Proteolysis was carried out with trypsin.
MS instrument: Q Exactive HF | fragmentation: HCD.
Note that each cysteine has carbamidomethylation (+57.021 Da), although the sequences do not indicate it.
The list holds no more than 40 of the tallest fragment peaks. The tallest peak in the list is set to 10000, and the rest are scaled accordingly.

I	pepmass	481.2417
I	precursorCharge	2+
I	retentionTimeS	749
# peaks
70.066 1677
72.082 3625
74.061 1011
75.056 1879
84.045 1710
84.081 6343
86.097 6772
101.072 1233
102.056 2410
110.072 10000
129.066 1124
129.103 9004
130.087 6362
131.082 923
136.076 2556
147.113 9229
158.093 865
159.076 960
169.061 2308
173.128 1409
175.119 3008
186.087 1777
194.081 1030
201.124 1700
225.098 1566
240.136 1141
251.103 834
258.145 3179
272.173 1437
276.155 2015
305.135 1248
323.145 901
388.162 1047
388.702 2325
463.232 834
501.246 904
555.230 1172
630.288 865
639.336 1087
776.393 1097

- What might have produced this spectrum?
  GQHSYIEK, 99%

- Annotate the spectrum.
  147.113 y1 +K, 276.155 y2 +E, 639.336 y5 +SYI, 776.393 y6 +H, 388.702 y6²⁺, 186.087 b2 +GQ, 323.145 b3 +H, 129.103 y1-H2O, 130.087 y1-NH3, 258.145 y2-H2O, 169.061 b2-NH3, 305.135 b3-H2O, 555.230 b5-H2O, 158.093 a2, 225.098 internal-HS, 251.103 internal-SY, 388.162 internal-HSY, 501.246 internal-HSYI, 84.045 immonium E-H2O, 84.081 immonium K-NH3, 86.097 immonium L/I, 101.072 immonium Q, 102.056 immonium E, 110.072 immonium H, 136.076 immonium Y

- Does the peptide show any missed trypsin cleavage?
  No.

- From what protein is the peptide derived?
  Ribosome biogenesis protein BRX1 homolog (K12H4.3, P34524, Caenorhabditis elegans), residues 276 to 283.

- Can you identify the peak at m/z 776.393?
  The annotation at m/z 776.393 is y6, which stands for the last 6 residues (HSYIEK), charge 1+.